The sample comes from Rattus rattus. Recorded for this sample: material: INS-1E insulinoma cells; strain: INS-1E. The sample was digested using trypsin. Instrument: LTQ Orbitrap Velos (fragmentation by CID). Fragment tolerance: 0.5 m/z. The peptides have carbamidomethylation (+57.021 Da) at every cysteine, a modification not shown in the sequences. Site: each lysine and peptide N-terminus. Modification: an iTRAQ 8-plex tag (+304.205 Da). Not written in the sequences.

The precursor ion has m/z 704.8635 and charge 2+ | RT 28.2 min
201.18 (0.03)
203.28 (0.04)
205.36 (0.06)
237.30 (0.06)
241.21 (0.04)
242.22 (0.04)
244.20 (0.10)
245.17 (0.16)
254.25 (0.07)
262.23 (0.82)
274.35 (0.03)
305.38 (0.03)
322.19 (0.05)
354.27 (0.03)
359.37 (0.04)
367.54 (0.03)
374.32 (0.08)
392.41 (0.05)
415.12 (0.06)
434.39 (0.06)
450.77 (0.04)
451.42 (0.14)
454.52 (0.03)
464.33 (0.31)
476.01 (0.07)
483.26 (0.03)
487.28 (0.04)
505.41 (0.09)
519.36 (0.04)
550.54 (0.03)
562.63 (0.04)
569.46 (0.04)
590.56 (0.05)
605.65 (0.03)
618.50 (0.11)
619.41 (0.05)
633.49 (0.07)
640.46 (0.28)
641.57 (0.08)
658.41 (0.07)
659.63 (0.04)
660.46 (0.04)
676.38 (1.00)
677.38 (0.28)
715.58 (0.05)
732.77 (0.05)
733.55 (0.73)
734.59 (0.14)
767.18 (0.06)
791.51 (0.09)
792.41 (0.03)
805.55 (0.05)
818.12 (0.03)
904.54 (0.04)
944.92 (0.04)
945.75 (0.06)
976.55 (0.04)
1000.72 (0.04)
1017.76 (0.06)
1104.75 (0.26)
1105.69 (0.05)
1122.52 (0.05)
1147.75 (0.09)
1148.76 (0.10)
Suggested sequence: SLIDPDSDSR
Probability: 99%
Elemental formula: C51[13C]7H97N16[15N]O23
Calculated monoisotopic mass: 1407.7148 Da
Precursor mass error: -1.7 ppm
Explained intensity: 62%
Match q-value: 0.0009
Neutral mass: 1407.712 Da
Residues whose order the peaks leave open: P5-D6, S7-D8, S9-R10
What each peak is:
m/z 262.23: y2
m/z 464.33: y4
m/z 676.38: y6
m/z 791.51: y7
m/z 904.54: y8
m/z 392.41: b1
m/z 505.41: b2
m/z 618.50: b3
m/z 733.55: b4
m/z 945.75: b6
m/z 1147.75: b8
m/z 244.20: y2-H2O
m/z 245.17: y2-NH3
m/z 658.41: y6-H2O
m/z 715.58: b4-H2O
m/z 590.56: a3
m/z 619.41: b3 13C
m/z 677.38: y6 13C
m/z 734.59: b4 13C
m/z 792.41: y7 13C